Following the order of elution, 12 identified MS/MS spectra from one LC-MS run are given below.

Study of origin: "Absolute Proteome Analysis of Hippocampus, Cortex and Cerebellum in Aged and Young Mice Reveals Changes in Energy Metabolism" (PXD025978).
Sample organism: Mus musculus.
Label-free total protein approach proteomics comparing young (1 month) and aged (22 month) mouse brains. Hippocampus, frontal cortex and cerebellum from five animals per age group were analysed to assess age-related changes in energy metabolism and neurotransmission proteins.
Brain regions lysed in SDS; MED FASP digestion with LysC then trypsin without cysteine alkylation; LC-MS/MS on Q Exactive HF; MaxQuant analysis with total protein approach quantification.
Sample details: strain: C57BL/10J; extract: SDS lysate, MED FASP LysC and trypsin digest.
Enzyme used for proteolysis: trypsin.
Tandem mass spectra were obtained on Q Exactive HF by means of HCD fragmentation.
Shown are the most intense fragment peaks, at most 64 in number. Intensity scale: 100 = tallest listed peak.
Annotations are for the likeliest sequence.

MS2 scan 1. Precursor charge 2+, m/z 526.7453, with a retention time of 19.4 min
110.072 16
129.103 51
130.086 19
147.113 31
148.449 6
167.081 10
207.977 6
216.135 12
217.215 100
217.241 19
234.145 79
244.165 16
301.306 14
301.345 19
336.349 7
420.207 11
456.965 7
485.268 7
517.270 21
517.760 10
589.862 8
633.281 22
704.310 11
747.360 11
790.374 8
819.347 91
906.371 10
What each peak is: 147.113 y1, 234.145 y2, 420.207 y4, 633.281 b5, 704.310 b6, 819.347 b7, 906.371 b8, 129.103 y1-18, 130.086 y1-17, 216.135 y2-18
First choice: RFCPEADSK (98%)
Modified residues: none
Precursor neutral mass: 1051.476 Da

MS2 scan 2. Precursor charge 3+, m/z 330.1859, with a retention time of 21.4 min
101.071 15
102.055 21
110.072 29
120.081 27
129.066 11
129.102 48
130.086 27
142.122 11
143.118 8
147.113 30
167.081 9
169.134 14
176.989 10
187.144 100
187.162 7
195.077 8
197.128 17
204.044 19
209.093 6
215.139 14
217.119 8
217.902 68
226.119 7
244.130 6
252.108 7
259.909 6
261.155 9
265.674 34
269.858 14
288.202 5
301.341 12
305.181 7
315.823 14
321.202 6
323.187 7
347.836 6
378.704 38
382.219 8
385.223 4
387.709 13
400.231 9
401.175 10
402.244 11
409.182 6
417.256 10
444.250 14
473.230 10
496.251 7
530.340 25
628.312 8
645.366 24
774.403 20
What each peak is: 147.113 y1, 261.155 y2, 417.256 y3, 530.340 y4, 265.674 y4(2+), 645.366 y5, 323.187 y5(2+), 774.403 y6, 387.709 y6(2+), 444.250 y7(2+), 215.139 b2, 129.102 y1-18, 130.086 y1-17, 244.130 y2-17, 400.231 y3-17, 378.704 y6-18(2+), 197.128 b2-18, 187.144 a2, 102.055 imm(E)
First choice: TIEDLRNK (99%)
Modified residues: none
Precursor neutral mass: 987.536 Da

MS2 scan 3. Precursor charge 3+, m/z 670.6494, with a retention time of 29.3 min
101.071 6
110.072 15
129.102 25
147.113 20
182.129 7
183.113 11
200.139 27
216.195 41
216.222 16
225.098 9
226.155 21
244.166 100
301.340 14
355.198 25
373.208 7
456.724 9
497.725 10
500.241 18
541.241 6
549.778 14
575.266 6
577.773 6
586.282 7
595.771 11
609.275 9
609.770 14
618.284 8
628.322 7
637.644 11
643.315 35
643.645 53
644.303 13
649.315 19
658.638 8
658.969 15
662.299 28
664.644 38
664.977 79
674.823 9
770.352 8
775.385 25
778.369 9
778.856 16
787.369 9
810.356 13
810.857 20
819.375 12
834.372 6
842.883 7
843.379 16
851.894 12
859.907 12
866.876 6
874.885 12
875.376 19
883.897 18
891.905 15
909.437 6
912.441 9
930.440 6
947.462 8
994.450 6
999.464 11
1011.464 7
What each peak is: 147.113 y1, 244.166 y2, 373.208 y3, 575.266 y5, 662.299 y6, 775.385 y7, 912.441 y8, 456.724 y8(2+), 999.464 y9, 500.241 y9(2+), 891.905 y15(2+), 1011.464 b8, 618.284 b10(2+), 674.823 b11(2+), 819.375 b14(2+), 883.897 b15(2+), 129.102 y1-18, 226.155 y2-18, 355.198 y3-18, 859.907 y15-64(2+), 947.462 b8-64, 497.725 b8-17(2+), 541.241 b9-17(2+), 609.275 b10-18(2+), 609.770 b10-17(2+), 810.857 b14-17(2+), 874.885 b15-18(2+), 875.376 b15-17(2+), 101.071 a1, 200.139 a2, 649.315 precursor-64(3+), 664.644 precursor-18(3+), 664.977 precursor-17(3+), 225.098 internal-SH, 110.072 imm(H)
First choice: QVEVRM[Oxidation]HDSHLSSDEPK (99%)
Modified residues: oxidation on M6
Precursor neutral mass: 2008.926 Da

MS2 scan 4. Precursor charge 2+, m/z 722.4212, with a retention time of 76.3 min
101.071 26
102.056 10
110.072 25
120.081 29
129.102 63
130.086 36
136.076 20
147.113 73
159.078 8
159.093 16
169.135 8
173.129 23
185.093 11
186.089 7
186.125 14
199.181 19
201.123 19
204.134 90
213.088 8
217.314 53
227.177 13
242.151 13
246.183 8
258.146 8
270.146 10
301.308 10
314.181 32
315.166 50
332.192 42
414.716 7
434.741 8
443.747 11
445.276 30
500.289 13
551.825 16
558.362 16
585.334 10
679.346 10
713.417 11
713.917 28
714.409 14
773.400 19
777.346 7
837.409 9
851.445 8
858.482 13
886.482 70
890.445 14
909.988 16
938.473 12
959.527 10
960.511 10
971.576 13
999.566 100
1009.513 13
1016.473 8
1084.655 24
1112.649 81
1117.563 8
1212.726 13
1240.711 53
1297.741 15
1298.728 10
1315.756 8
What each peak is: 147.113 y1, 204.134 y2, 332.192 y3, 445.276 y4, 558.362 y5, 551.825 y10(2+), 227.177 b2, 773.400 b7, 886.482 b8, 443.747 b8(2+), 999.566 b9, 500.289 b9(2+), 1112.649 b10, 1240.711 b11, 1297.741 b12, 129.102 y1-18, 130.086 y1-17, 186.125 y2-18, 314.181 y3-18, 315.166 y3-17, 434.741 b8-18(2+), 199.181 a2, 971.576 a9, 1084.655 a10, 713.417 precursor-18(2+), 713.917 precursor-17(2+), 186.089 internal-QG, 242.151 internal-LQ, 101.071 imm(Q)
First choice: ILDRCATILLQGK (99%)
Modified residues: none
Precursor neutral mass: 1442.828 Da

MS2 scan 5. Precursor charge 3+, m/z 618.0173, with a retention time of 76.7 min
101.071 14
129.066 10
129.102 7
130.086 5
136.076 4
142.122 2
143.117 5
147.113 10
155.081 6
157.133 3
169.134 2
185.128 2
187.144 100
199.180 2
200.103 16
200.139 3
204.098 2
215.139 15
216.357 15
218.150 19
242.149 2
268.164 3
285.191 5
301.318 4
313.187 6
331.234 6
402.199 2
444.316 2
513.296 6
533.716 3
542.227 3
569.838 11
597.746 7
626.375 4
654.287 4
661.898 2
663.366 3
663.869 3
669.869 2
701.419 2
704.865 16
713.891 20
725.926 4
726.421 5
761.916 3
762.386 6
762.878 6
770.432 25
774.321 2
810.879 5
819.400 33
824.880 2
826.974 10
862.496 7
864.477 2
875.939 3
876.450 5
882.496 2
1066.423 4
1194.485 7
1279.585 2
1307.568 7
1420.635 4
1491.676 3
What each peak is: 204.098 y2, 402.199 y4, 663.366 y13(2+), 713.891 y14(2+), 770.432 y15(2+), 826.974 y16(2+), 862.496 y17(2+), 129.066 b2, 200.103 b3, 313.187 b4, 725.926 b15(2+), 761.916 y15-17(2+), 101.071 a2, 285.191 a4, 663.869 y13(2+) iso1
First choice: GAALITAVGVRLRGDPTNA (90%)
Modified residues: none
Precursor neutral mass: 1851.030 Da
Likely also present: TLNDMRQEYEQLIAK, 3+, precursor 617.98. Ions: 147.113 y1, 215.139 b2, 218.150 y2, 331.234 y3, 444.316 y4, 701.419 y6, 864.477 y7

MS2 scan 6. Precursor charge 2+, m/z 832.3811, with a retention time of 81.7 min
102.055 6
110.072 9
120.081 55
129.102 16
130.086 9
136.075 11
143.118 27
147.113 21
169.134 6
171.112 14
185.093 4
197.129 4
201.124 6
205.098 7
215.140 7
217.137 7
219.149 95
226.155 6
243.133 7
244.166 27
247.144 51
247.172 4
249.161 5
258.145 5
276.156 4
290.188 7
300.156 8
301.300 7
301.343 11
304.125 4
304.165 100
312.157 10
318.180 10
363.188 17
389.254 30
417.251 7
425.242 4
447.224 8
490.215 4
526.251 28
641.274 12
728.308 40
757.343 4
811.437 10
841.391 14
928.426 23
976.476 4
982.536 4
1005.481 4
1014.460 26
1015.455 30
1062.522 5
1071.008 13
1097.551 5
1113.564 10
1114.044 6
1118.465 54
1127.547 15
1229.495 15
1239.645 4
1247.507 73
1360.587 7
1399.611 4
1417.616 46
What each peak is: 147.113 y1, 276.156 y2, 363.188 y3, 526.251 y4, 641.274 y5, 728.308 y6, 841.391 y7, 928.426 y8, 1015.455 y9, 1118.465 y10, 1247.507 y11, 1360.587 y12, 1417.616 y13, 247.144 b2, 304.165 b3, 417.251 b4, 129.102 y1-18, 130.086 y1-17, 258.145 y2-18, 1229.495 y11-18, 1399.611 y13-18, 1005.481 b10-18, 219.149 a2, 389.254 a4, 143.118 internal-GI-28, 171.112 internal-GI, 201.124 internal-SI, 205.098 internal-FG, 215.140 internal-IE-28, 243.133 internal-IE, 300.156 internal-GIE, 318.180 internal-FGI, 447.224 internal-FGIE, 102.055 imm(E), 120.081 imm(F), 136.075 imm(Y)
First choice: VFGIECSSISDYSEK (99%)
Modified residues: none
Precursor neutral mass: 1662.748 Da

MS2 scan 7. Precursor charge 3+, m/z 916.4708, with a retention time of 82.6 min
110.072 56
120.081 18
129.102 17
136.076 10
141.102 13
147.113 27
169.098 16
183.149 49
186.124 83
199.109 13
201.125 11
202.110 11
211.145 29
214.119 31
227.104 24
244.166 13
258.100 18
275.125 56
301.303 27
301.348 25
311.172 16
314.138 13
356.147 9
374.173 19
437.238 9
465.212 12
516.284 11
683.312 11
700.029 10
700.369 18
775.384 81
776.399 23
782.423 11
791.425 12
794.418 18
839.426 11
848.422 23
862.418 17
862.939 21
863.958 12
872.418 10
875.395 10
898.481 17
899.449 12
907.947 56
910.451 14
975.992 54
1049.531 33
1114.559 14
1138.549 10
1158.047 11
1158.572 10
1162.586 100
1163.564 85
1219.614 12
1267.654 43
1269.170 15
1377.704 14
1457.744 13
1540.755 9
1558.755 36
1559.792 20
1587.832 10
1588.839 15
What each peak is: 147.113 y1, 1587.832 y12, 794.418 y12(2+), 862.939 y13(2+), 975.992 y15(2+), 1049.531 y16(2+), 1162.586 y18(2+), 1267.654 y20(2+), 214.119 b2, 311.172 b3, 1219.614 b20(2+), 129.102 y1-18, 186.124 a2, 910.451 precursor-18(3+), 374.173 internal-PEF, 437.238 internal-PLPE, 110.072 imm(H), 120.081 imm(F), 136.076 imm(Y), 1588.839 y12 iso1
First choice: NVPLPEFPEHPFQEEHLRQLYK (90%)
Modified residues: none
Precursor neutral mass: 2746.391 Da

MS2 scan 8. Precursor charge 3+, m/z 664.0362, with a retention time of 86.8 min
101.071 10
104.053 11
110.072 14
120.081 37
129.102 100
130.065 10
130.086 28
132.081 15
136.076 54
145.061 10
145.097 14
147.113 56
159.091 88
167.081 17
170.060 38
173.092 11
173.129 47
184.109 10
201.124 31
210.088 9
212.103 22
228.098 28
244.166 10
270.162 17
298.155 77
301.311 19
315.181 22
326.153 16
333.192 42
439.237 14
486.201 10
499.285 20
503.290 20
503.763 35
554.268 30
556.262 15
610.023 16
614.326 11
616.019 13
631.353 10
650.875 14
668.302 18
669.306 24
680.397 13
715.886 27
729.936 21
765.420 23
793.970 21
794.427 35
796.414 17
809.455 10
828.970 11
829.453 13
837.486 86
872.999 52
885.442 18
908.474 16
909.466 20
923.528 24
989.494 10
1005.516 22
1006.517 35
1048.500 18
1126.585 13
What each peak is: 147.113 y1, 333.192 y2, 680.397 y11(2+), 729.936 y12(2+), 793.970 y13(2+), 837.486 y14(2+), 872.999 y15(2+), 923.528 y16(2+), 616.019 y16(3+), 145.061 b2, 829.453 b16(2+), 129.102 y1-18, 130.086 y1-17, 315.181 y2-18, 828.970 y14-17(2+), 228.098 b3-18, 101.071 imm(Q), 120.081 imm(F), 159.091 imm(W)
First choice: GSTASQVLQRLGFRGVWK (90%)
Modified residues: none
Precursor neutral mass: 1989.087 Da

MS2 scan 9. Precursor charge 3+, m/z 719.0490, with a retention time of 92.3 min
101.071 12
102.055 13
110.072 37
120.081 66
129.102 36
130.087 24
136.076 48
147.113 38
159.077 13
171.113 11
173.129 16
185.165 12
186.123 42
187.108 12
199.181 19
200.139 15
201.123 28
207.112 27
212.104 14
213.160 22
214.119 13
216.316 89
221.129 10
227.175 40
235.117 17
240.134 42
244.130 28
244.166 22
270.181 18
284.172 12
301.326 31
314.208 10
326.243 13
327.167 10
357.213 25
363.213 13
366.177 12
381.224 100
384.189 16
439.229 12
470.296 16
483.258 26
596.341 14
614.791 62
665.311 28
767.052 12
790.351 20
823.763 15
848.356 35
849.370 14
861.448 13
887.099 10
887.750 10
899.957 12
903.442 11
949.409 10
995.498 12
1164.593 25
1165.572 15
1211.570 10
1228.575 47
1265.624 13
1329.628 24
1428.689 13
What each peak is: 147.113 y1, 284.172 y2, 381.224 y3, 790.351 y6, 903.442 y7, 1228.575 y10, 614.791 y10(2+), 1329.628 y11, 665.311 y11(2+), 1428.689 y12, 159.077 b2, 129.102 y1-18, 130.087 y1-17, 363.213 y3-18, 1265.624 y11-64, 240.134 b3-18, 327.167 b4-18, 384.189 b5-18, 483.258 b6-18, 596.341 b7-18, 173.129 internal-TV-28, 185.165 internal-VL-28, 187.108 internal-VS, 199.181 internal-LL-28, 201.123 internal-TV, 212.104 internal-PN, 213.160 internal-VL, 227.175 internal-LL, 235.117 internal-PH, 244.130 internal-VSG, 270.181 internal-GVL, 314.208 internal-LVT, 326.243 internal-VLL, 357.213 internal-SGVL, 439.229 internal-PNNI, 110.072 imm(H), 120.081 imm(F)
First choice: GTVSGVLLVTPNNIM[Oxidation]FDPHK (90%)
Modified residues: oxidation on M15
Precursor neutral mass: 2154.125 Da

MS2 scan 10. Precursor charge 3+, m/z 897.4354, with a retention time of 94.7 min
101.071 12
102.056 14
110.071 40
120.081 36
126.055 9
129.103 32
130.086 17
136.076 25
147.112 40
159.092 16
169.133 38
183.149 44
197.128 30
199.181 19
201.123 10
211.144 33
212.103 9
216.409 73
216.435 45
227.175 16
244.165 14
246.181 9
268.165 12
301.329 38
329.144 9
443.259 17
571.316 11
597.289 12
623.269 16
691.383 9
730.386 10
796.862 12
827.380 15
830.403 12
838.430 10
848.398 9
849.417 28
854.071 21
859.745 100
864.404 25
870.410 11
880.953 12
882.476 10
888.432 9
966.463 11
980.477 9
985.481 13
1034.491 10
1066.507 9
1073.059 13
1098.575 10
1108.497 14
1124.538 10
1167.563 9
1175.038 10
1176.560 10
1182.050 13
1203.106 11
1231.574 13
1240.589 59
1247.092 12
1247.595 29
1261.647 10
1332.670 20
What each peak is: 147.112 y1, 597.289 y5, 838.430 y7, 1098.575 y9, 1261.647 y10, 1332.670 y11, 1240.589 y21(2+), 859.745 y22(3+), 211.144 b2, 796.862 b14(2+), 129.103 y1-18, 130.086 y1-17, 1231.574 y21-18(2+), 183.149 a2, 101.071 imm(Q), 102.056 imm(E), 110.071 imm(H), 120.081 imm(F), 136.076 imm(Y)
First choice: IPPDCTTELNHHAYLFLQSTFDK (90%)
Modified residues: none
Precursor neutral mass: 2689.284 Da

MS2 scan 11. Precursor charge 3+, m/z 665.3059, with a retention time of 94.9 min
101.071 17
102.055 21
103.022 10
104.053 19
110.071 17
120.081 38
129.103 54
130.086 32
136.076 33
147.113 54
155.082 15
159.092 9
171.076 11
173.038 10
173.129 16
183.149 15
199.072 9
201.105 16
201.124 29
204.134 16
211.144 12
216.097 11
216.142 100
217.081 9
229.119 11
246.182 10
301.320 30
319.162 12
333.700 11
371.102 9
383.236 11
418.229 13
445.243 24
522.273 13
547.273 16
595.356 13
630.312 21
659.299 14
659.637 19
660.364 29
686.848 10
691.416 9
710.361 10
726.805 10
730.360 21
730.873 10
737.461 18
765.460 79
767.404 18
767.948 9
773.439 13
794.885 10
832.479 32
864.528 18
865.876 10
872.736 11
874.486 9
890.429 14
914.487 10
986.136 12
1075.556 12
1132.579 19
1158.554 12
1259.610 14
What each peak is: 147.113 y1, 246.182 y2, 914.487 y7, 522.273 y8(2+), 1158.554 y9, 1259.610 y10, 630.312 y10(2+), 686.848 y11(2+), 730.360 y12(2+), 794.885 y13(2+), 216.097 b2, 129.103 y1-18, 130.086 y1-17, 199.072 b2-17, 726.805 b13-18(2+), 865.876 b15-18(2+), 101.071 a1, 659.299 precursor-18(3+), 659.637 precursor-17(3+), 102.055 imm(E), 104.053 imm(M), 120.081 imm(F)
First choice: QSSCESITDEFSRFMVK (99%)
Modified residues: none
Precursor neutral mass: 1992.896 Da

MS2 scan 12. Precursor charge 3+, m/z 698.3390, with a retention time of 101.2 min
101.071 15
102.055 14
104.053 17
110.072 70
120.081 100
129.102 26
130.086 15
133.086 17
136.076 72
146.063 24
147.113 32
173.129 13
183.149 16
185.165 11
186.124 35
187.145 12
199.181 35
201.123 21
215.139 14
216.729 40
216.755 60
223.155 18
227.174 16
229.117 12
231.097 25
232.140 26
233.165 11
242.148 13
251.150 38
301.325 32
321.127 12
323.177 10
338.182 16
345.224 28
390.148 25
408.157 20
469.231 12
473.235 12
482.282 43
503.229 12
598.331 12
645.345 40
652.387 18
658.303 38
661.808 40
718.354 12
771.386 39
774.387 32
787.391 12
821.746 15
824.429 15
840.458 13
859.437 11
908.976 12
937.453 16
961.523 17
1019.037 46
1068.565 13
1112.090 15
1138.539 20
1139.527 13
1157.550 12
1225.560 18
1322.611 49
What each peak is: 232.140 y2, 345.224 y3, 482.282 y4, 645.345 y5, 323.177 y5(2+), 774.387 y6, 937.453 y7, 469.231 y7(2+), 1138.539 y10, 1225.560 y11, 1322.611 y12, 661.808 y12(2+), 718.354 y13(2+), 321.127 b2, 408.157 b3, 658.303 b5, 771.386 b6, 390.148 b3-18, 503.229 b4-18, 146.063 a1, 173.129 internal-SL-28, 201.123 internal-SL, 223.155 internal-LH-28, 251.150 internal-LH, 338.182 internal-SLH, 102.055 imm(E), 104.053 imm(M), 110.072 imm(H), 120.081 imm(F), 136.076 imm(Y)
First choice: [Acetyl]-MFSLHLPSGGSYEYHLGR (90%)
Modified residues: acetylation on the N-terminus
Precursor neutral mass: 2091.995 Da